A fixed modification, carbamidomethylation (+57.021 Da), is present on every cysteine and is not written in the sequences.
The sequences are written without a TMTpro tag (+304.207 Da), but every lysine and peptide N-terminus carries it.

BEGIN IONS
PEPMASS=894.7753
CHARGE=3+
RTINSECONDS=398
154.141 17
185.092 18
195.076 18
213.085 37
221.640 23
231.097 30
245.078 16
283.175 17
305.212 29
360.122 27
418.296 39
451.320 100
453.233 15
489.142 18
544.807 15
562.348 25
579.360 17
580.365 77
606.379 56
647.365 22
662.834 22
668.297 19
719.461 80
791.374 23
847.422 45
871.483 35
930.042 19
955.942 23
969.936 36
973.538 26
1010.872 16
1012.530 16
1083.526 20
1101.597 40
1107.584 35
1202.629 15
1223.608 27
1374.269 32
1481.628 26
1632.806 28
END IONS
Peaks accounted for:
m/z 451.320: y1
m/z 580.365: y2
m/z 871.483: y4
m/z 1202.629: y7
m/z 418.296: b1
m/z 606.379: b3
m/z 719.461: b4
m/z 1107.584: b8
m/z 562.348: y2-18
m/z 213.085: internal ET-18
m/z 231.097: internal ET
m/z 245.078: internal DE
m/z 489.142: internal DEDE
m/z 305.212: intact tag
Peptide candidates:
1. LTSIGSDEDEETETYQEK [0.99]
Modifications: only the fixed ones
Theoretical neutral mass: 2681.3053 Da
Precursor error: -0.4 ppm
Share of listed intensity explained: 49%
Backbone bonds with an ion: 8 of 17
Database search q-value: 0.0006
Source protein: Solute carrier family 12 member 6 (SLC12A6, Q9UHW9)
Species: Homo sapiens

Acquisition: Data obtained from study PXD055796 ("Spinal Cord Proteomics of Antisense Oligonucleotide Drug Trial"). Organism of origin: Homo sapiens. Protease: trypsin. Fragment spectra were generated by HCD and measured on Orbitrap Astral.